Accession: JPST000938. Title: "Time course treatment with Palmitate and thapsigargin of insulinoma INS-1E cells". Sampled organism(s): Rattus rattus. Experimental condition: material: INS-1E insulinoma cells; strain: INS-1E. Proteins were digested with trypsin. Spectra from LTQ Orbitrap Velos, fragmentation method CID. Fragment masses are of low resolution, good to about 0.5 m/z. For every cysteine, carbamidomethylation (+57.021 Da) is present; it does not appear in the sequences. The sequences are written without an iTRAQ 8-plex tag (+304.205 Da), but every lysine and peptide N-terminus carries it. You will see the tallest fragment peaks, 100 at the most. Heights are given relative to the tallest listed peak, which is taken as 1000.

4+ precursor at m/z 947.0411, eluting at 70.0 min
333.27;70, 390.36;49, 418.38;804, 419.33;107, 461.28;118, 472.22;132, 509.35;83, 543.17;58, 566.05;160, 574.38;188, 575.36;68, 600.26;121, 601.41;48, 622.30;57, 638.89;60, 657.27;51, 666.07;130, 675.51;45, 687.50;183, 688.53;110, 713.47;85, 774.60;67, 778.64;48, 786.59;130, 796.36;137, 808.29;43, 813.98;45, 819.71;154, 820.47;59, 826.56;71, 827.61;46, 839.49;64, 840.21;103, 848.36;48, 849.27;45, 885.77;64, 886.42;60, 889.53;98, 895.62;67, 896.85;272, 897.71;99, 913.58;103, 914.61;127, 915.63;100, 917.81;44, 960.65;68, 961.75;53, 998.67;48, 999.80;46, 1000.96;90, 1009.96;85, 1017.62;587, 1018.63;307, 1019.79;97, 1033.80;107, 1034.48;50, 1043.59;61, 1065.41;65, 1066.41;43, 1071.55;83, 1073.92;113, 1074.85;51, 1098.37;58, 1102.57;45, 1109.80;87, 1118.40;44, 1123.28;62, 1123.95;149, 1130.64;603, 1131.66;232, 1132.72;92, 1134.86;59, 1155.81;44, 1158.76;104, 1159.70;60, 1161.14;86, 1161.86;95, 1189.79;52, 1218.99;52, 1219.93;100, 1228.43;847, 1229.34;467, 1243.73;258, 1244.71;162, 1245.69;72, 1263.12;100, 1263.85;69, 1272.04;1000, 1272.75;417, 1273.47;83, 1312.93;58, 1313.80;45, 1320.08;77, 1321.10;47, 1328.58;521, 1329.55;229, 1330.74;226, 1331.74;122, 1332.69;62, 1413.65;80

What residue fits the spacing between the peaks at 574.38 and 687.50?
The peaks are 113.12 apart, matching leucine or isoleucine (L/I) with residue mass 113.08.

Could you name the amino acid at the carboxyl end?
Arginine, R.

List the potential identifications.
  IPCVDAGLISPLVQLLNSKDQEVLLQTGR (99%)

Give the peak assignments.
y3 333.27
a1 390.36
b1 418.38
b1 isotope 419.33
y4 461.28
b8^2 566.05
y5 574.38
y5 isotope 575.36
b3 675.51
y6 687.50
b4 774.60
y7 786.59
y12^2 839.49
b5 889.53
y13^2 896.85
y8 915.63
b6 960.65
b6 isotope 961.75
y15^2 1009.96
b7 1017.62
b7 isotope 1018.63
y9 1043.59
y16^2 1073.92
b18^2 1098.37
b8 1130.64
b8 isotope 1131.66
y10 1158.76
y10 isotope 1159.70
y19^2 1228.43
b9 1243.73
b9 isotope 1244.71
y20^2 1272.04
y21^2 1328.58
y23^2 1413.65

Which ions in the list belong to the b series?
b1, b3, b4, b5, b6, b7, b8, b9 and b18.